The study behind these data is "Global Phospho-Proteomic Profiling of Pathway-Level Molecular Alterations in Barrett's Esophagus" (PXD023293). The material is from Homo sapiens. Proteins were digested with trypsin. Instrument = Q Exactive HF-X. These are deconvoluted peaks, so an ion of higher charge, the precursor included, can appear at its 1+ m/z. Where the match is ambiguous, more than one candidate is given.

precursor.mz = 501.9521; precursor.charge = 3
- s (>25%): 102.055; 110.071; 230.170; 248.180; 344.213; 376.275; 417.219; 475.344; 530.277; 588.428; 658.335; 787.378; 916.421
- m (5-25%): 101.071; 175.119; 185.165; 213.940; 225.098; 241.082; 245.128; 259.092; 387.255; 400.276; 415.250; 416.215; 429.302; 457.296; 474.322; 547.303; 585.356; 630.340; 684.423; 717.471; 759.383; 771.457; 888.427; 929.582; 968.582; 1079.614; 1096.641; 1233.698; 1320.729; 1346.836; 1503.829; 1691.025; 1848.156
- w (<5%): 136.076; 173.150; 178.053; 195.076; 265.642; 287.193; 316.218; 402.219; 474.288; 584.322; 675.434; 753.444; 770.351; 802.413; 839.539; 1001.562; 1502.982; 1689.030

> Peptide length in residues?
The peptide is 9 residues long.

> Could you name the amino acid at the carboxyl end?
It is lysine (K).

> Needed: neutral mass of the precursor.
Applying (m/z − 1.00728) × 3 yields 1502.834 Da.

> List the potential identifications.
(+229.16)-NADQEELVK(+229.16), 99%

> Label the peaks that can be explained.
101.071 imm(Q)
102.055 imm(E)
230.170 tag ion
241.082 int. EE-18
259.092 int. EE
316.218 a1
344.213 b1
376.275 y1
387.255 a2
415.250 b2
475.344 y2
530.277 b3
588.428 y3
630.340 a4
658.335 b4
717.471 y4
759.383 a5
770.351 b5-17
787.378 b5
888.427 a6
916.421 b6

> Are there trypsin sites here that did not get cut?
No site was missed.

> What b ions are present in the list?
b1, b2, b3, b4, b5 and b6.